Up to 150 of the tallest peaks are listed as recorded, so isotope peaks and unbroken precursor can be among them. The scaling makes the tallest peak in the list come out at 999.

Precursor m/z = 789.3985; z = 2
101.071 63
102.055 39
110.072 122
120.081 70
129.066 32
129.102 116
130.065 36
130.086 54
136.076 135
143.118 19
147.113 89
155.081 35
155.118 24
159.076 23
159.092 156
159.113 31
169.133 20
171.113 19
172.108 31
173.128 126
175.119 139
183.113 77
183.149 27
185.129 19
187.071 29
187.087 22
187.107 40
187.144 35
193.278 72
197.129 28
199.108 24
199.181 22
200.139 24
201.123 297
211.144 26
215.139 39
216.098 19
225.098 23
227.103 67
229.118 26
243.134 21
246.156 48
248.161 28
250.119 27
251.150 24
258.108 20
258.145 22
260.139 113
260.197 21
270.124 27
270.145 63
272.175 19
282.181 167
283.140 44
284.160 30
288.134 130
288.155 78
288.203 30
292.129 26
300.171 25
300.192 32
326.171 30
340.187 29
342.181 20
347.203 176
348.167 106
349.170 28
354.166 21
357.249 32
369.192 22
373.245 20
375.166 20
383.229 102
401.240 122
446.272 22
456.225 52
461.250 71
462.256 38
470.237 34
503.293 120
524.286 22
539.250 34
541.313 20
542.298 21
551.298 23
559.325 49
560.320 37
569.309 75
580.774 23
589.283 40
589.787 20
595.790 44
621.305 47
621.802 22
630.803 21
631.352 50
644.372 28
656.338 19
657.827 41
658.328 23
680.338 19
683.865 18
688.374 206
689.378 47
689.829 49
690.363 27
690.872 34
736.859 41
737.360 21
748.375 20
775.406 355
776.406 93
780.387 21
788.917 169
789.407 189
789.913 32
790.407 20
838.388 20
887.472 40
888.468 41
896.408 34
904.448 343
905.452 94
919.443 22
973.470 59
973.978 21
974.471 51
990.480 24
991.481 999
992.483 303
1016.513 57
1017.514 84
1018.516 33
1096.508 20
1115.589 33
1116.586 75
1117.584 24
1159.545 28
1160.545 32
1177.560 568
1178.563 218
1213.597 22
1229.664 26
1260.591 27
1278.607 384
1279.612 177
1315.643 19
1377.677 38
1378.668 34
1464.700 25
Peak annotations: 175.119 [y1 +R] | 246.156 [y2 +A] | 347.203 [y3 +T] | 446.272 [y4 +V] | 503.293 [y5 +G] | 631.352 [y6 +Q] | 688.374 [y7 +G] | 775.406 [y8 +S] | 904.448 [y9 +E] | 991.481 [y10 +S] | 1177.560 [y11 +W] | 589.283 [y11++] | 1278.607 [y12 +T] | 1377.677 [y13 +V] | 1464.700 [y14 +S] | 201.123 [b2 +LS] | 300.192 [b3 +V] | 401.240 [b4 +T] | 973.470 [y10-H2O] | 1159.545 [y11-H2O] | 580.774 [y11-NH3++] | 1260.591 [y12-H2O] | 630.803 [y12-H2O++] | 680.338 [y13-H2O++] | 183.113 [b2-H2O] | 282.181 [b3-H2O] | 383.229 [b4-H2O] | 569.309 [b5-H2O] | 656.338 [b6-H2O] | 173.128 [a2] | 373.245 [a4] | 780.387 [precursor-H2O++] | 159.113 [internal SV-CO] | 187.107 [internal SV] | 258.145 [internal GVT] | 260.139 [internal TW-CO] | 270.124 [internal TW-H2O] | 270.145 [internal SVT-H2O] | 288.134 [internal TW] | 288.155 [internal SVT] | 375.166 [internal TWS] | 101.071 [imm. Q] | 102.055 [imm. E] | 159.092 [imm. W] | 589.787 [y11++ iso1] | 689.378 [y7 iso1] | 776.406 [y8 iso1] | 905.452 [y9 iso1] | 974.471 [y10-H2O iso1] | 992.483 [y10 iso1] | 1160.545 [y11-H2O iso1] | 1178.563 [y11 iso1] | 1279.612 [y12 iso1]
Leading candidate: LSVTWSESGQGVTAR
Estimated probability: 99%
Mods: none
Theoretical neutral mass: 1576.7845 Da
Cleavages seen: 14 of 14
From protein: Immunoglobulin heavy constant alpha 1 (IGHA1, P01876)
Location: 37-51
Organism: Homo sapiens
Measured neutral mass: 1576.782 Da

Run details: Taxonomy: Homo sapiens. The fragments were produced by HCD.